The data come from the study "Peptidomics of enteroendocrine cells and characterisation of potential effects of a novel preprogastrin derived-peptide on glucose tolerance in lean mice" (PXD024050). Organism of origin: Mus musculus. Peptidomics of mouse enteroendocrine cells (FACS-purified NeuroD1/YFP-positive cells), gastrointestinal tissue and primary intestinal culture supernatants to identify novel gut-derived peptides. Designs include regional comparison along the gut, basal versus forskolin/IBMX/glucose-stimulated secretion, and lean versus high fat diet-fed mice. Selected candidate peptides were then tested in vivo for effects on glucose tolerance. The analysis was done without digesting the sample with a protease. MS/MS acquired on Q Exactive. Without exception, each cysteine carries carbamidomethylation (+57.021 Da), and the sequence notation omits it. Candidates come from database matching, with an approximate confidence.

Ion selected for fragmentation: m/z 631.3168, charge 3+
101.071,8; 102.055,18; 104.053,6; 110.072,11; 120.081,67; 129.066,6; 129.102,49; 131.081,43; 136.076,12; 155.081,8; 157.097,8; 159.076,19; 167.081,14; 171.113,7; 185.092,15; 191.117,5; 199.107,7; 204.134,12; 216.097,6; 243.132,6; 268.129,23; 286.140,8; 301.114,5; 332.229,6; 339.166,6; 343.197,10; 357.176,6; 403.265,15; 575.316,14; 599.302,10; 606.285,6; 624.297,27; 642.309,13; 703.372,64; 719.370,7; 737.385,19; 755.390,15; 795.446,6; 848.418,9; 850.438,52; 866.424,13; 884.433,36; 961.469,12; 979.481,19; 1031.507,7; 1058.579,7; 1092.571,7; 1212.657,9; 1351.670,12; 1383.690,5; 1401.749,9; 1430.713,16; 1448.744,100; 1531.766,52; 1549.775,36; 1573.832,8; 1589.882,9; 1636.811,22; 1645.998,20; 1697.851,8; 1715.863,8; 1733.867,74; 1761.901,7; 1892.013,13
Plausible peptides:
* SAPSTPTGTLEFAGGDAKGK	very high
Chemical formula: C81H130N22O30
Monoisotopic mass: 1890.9323 Da
Precursor error: -2.0 ppm
Backbone bonds with an ion: 14 of 19
Organism: Mus musculus
Neutral mass: 1890.929 Da
Order not fixed by the main ion series: S1-A2, G8-T9, A13-G14, G15-D16, G19-K20
Peak annotations: 204.134 = y2; 332.229 = y3; 403.265 = y4; 575.316 = y6; 703.372 = y8; 850.438 = y9; 979.481 = y10; 1092.571 = y11; 1351.670 = y14; 1448.744 = y15; 1549.775 = y16; 1636.811 = y17; 1733.867 = y18; 159.076 = b2; 642.309 = b7; 129.102 = y1-H2O; 961.469 = y10-H2O; 1430.713 = y15-H2O; 1531.766 = y16-H2O; 1715.863 = y18-H2O; 624.297 = b7-H2O; 131.081 = a2; 101.071 = internal AG-CO; 129.066 = internal AG; 157.097 = internal PS-CO; 167.081 = internal PS-H2O; 171.113 = internal TP-CO; 185.092 = internal PS; 199.107 = internal TP; 243.132 = internal LE; 268.129 = internal PST-H2O; 286.140 = internal PST; 301.114 = internal AGGD; 357.176 = internal APST; 599.302 = internal PTGTLE; 102.055 = imm(E); 120.081 = imm(F)